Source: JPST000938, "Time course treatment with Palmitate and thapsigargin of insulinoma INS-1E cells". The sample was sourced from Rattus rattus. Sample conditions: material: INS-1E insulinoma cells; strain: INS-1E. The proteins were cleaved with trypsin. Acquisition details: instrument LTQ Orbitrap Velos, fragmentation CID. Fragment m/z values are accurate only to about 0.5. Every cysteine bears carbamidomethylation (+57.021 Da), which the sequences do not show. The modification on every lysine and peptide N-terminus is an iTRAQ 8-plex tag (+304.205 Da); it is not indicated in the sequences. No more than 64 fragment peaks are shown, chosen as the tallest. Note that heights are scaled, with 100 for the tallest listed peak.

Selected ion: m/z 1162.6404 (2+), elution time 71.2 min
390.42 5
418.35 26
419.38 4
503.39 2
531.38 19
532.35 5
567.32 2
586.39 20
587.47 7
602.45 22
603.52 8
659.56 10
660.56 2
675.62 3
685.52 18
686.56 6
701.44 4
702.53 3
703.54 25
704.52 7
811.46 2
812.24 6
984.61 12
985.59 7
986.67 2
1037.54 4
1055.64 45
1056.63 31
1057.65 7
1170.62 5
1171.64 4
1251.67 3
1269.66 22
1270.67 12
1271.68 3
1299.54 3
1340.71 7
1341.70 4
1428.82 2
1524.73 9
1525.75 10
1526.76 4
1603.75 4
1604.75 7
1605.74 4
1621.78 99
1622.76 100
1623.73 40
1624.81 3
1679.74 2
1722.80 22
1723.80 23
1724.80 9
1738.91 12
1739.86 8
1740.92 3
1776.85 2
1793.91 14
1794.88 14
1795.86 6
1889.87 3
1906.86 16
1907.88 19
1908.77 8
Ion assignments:
  586.39 y(5)
  701.44 y(6) +D
  984.61 y(9) +PSV
  1055.64 y(10) +A
  1170.62 y(11) +D
  1299.54 y(12) +E
  1524.73 y(14) +PQ
  1621.78 y(15) +P
  811.46 y(15)++
  1722.80 y(16) +T
  1793.91 y(17) +A
  1906.86 y(18) +L
  418.35 b(1) +I
  531.38 b(2) +L
  602.45 b(3) +A
  703.54 b(4) +T
  1269.66 b(9)
  1340.71 b(10) +A
  1738.91 b(14)
  1037.54 y(10)-H2O
  1603.75 y(15)-H2O
  1604.75 y(15)-NH3
  1776.85 y(17)-NH3
  1889.87 y(18)-NH3
  685.52 b(4)-H2O
  1251.67 b(9)-H2O
  390.42 a(1)
  503.39 a(2)
  675.62 a(4)
  419.38 b(1) M+1
  532.35 b(2) M+1
  587.47 y(5) M+1
  603.52 b(3) M+1
  686.56 b(4)-H2O M+1
  704.52 b(4) M+1
  985.59 y(9) M+1
  1056.63 y(10) M+1
  1171.64 y(11) M+1
  1270.67 b(9) M+1
  1341.70 b(10) M+1
  1525.75 y(14) M+1
  1605.74 y(15)-NH3 M+1
  1622.76 y(15) M+1
  1723.80 y(16) M+1
  1739.86 b(14) M+1
  1794.88 y(17) M+1
  1907.88 y(18) M+1
Assignment: ILATPPQEDAPSVDIANIR
Reliability: near certain, 99%
PTMs: only the fixed ones | Formula: C95[13C]7H170N27[15N]O33 | Calculated monoisotopic mass: 2323.2690 Da | Backbone bonds with an ion: 11 of 18 | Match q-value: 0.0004 | Protein: Transketolase (Tkt, P50137) | Position in protein: 284-302 | Precursor neutral mass: 2323.266 Da | Order taken from the database: P6-Q7, P11-V13, I15-R19